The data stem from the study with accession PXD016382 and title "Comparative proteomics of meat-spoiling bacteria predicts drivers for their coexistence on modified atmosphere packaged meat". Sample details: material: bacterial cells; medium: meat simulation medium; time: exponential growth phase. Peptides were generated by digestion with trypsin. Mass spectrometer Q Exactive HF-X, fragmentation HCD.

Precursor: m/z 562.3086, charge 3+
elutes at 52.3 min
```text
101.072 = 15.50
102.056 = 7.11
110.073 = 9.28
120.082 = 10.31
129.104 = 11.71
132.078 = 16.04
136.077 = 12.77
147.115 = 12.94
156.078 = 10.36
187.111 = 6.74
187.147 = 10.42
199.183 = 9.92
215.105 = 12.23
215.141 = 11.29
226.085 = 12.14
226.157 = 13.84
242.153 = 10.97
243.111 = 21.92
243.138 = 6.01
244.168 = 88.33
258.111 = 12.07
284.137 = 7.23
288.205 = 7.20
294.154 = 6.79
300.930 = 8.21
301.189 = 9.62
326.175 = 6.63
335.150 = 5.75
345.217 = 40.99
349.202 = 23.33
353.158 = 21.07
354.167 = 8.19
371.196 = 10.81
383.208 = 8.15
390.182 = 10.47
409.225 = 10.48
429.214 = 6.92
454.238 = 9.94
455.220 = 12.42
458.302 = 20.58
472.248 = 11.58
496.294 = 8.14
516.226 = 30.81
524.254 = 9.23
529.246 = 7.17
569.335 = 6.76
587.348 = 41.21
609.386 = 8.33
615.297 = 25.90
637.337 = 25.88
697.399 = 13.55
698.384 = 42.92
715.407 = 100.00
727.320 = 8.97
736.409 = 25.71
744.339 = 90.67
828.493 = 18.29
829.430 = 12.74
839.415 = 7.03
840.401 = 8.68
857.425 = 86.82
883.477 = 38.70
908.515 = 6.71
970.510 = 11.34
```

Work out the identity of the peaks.
y1 +K (147.12), y2 +P (244.17), y3 +T (345.22), y4 +I (458.30), y5 +E (587.35), y6 +Q (715.41), y7 +I (828.49), b3 +NTH (353.16), b4 +Y (516.23), b5 +V (615.30), b6 +E (744.34), b7 +L (857.43), b7^2 (429.21), b8 +I (970.51), y1-H2O (129.10), y2-H2O (226.16), y5-H2O (569.34), y6-H2O (697.40), y6-NH3 (698.38), y6-H2O^2 (349.20), b3-H2O (335.15), b6-NH3 (727.32), b7-H2O (839.42), b7-NH3 (840.40), a7 (829.43), int. IT-CO (187.15), int. IT (215.14), int. IQ (242.15), int. EL (243.14), int. QE (258.11), int. IQE (371.20), int. QEIT (472.25), int. HYVE (529.25), Imm-Q (101.07), Imm-E (102.06), Imm-H (110.07), Imm-Y (136.08)

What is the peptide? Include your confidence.
NTHYVELIQEITPK
Conf.: firm, 99%
Likely interfering peptide: NQFVLDFSR, charge 2, m/z 563.30; its peaks: b2 (243.11), b3 (390.18), y3 (409.23), y4 (524.25), y5 (637.34), y6 (736.41), y7 (883.48)